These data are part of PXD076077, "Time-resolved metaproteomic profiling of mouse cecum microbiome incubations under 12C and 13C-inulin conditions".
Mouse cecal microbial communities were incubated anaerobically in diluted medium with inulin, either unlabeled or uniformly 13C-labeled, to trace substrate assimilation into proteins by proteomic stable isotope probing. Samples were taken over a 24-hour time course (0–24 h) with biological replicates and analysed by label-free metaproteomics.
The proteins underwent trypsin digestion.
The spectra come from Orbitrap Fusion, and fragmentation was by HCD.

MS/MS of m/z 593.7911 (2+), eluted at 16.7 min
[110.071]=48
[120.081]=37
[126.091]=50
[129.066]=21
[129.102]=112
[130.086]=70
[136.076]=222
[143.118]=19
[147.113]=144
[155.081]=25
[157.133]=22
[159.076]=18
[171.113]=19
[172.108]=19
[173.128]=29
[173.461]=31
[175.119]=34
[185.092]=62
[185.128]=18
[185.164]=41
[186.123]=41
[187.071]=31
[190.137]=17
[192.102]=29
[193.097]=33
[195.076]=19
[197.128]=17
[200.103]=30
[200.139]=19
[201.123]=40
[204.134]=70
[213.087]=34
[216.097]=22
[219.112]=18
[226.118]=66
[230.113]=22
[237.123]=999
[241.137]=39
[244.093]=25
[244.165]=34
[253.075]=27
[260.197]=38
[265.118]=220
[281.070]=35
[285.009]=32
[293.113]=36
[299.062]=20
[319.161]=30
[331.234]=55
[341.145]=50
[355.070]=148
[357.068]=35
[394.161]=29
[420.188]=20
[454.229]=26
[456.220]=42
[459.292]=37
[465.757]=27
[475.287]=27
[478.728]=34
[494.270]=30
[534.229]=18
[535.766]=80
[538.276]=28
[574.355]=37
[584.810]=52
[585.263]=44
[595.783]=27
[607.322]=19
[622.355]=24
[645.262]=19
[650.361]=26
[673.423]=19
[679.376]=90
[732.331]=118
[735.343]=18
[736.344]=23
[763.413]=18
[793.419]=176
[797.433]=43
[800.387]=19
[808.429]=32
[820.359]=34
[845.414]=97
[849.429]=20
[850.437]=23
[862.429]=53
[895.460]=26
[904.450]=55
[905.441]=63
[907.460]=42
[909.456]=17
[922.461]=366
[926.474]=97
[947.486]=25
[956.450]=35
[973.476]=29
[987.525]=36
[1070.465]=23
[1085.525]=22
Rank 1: TYENGYQAIK, 99%
PTMs: none
Molecular formula: C53H79N13O18
Precursor neutral mass: 1185.568 Da
Order not fixed by the main ion series: none
What each peak is: a2 237.12; y8 922.46; imm Y 136.08; b2 265.12; y7 793.42; y1 147.11; y1-H2O 129.10; y6 679.38; y1-NH3 130.09; y8-NH3 905.44; y3 331.23; y8-H2O 904.45; y2 260.20; y4 459.29; internal YE 293.11; internal QA 200.10; b3 394.16; internal EN 244.09; y5 622.36; internal AI-CO 157.13; y9 1085.53; internal EN-CO 216.10; internal GYQA 420.19; internal QA-CO 172.11; internal AI 185.13